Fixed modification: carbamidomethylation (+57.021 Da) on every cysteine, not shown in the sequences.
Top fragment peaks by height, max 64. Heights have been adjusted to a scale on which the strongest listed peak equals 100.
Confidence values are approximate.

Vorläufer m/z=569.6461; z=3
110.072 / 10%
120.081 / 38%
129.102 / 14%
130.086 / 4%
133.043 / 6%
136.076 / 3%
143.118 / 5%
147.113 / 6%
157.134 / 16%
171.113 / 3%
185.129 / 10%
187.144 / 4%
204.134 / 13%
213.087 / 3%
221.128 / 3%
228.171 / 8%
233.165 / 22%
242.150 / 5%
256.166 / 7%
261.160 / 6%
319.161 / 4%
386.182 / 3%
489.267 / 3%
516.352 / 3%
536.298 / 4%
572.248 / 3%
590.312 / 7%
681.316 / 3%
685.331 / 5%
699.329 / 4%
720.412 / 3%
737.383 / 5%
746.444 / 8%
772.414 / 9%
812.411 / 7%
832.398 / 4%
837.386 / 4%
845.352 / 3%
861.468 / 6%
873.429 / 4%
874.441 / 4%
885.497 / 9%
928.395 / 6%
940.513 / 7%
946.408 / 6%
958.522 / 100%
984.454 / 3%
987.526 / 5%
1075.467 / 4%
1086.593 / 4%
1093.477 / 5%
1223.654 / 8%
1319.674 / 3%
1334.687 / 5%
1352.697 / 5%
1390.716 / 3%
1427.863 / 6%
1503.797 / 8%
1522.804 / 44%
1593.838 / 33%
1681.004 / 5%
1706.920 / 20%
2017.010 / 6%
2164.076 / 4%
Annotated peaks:
- y1, 147.11
- y2, 204.13
- y3, 319.16
- y5, 489.27
- y6, 590.31
- y7, 737.38
- y8, 874.44
- y9, 987.53
- y10, 1086.59
- y11, 1223.65
- y12, 1352.70
- y14, 1522.80
- y15, 1593.84
- b2, 185.13
- b3, 242.15
- b14, 1503.80
- y1-H2O, 129.10
- y1-NH3, 130.09
- y12-H2O, 1334.69
- a2, 157.13
- precursor, 1706.92
- internal GL-CO, 143.12
- internal GL, 171.11
- internal HFT, 386.18
- immonium H, 110.07
- immonium F, 120.08
Top candidate: LAGLEHVLHFTAVDGK
Chance of being right: 0.99
Next best: none found
PTMs: none; Formula: C78H123N21O22; Mass error: +0.8 ppm; Bond coverage: 14 of 15; Species: Gallus gallus; Residues the ladder does not order: A12-V13

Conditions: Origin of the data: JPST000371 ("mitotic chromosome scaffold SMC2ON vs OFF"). The sample is from Gallus gallus. Proteins were cut into peptides with trypsin. The peptides were measured on LTQ Orbitrap Velos.